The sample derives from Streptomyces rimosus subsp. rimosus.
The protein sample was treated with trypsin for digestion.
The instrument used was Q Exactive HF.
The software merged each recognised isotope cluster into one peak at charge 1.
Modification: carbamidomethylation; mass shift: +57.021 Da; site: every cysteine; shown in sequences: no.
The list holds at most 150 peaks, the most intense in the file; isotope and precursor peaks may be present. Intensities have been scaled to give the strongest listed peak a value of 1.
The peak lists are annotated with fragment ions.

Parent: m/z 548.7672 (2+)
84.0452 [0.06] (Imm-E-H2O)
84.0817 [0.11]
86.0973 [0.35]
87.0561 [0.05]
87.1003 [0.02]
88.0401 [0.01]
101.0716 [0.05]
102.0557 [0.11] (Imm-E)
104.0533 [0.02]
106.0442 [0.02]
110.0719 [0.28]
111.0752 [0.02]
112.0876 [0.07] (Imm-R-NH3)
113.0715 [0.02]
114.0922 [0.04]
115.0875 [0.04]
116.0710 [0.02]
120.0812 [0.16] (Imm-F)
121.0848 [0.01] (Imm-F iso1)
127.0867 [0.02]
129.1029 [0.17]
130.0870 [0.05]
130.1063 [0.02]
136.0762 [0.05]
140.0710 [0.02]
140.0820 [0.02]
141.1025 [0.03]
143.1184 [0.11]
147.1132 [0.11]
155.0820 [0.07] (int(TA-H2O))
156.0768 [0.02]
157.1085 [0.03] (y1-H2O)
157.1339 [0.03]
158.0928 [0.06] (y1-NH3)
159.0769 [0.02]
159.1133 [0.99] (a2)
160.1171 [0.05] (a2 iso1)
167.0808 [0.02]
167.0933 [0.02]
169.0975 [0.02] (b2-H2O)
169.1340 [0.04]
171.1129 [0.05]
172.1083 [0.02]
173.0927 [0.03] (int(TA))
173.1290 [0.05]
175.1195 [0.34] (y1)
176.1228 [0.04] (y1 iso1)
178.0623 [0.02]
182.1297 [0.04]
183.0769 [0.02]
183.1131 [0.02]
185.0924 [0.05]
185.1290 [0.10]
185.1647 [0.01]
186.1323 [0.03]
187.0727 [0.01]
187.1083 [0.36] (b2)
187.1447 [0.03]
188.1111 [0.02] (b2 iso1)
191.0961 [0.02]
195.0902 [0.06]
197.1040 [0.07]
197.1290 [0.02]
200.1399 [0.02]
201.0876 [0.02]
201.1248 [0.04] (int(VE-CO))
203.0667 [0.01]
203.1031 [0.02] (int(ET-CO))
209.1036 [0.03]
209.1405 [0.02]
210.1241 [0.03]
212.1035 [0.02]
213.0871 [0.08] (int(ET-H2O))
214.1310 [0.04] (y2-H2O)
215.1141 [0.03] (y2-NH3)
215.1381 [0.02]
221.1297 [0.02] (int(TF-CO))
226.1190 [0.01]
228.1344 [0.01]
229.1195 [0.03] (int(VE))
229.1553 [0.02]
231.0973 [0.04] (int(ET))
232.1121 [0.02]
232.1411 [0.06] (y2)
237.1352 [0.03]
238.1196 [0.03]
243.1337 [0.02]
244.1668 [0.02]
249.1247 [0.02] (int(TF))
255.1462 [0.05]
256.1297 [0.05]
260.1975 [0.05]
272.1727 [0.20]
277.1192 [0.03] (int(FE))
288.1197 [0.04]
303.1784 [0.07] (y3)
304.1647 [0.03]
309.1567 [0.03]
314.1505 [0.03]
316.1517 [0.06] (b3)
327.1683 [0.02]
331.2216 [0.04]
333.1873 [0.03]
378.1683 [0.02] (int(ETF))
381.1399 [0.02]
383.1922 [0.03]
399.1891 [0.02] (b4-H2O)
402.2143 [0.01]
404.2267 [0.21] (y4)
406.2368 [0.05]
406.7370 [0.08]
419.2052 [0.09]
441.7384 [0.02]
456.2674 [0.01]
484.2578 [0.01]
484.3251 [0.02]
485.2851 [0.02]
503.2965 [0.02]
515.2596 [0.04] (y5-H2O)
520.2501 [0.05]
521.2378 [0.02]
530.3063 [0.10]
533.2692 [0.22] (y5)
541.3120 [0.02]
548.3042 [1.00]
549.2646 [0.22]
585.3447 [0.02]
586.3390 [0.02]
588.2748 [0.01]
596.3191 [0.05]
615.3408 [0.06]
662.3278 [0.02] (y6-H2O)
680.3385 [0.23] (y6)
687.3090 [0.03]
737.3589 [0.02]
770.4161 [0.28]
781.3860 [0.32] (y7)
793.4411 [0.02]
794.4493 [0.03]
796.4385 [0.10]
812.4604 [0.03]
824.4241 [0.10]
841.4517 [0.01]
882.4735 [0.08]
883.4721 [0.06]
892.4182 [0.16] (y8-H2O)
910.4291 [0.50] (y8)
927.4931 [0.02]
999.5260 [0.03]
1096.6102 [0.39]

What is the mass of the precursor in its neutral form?
1095.520 Da [(m/z − 1.00728) × 2].

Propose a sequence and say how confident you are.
{"SVETFETAGR": "secure, 99%"}

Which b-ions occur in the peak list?
b2 and b3.

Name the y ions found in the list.
y1, y2, y3, y4, y5, y6, y7 and y8.

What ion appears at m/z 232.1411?
m/z 232.1411 is assigned as y2, that is, the last 2 residues (GR), charge 1+.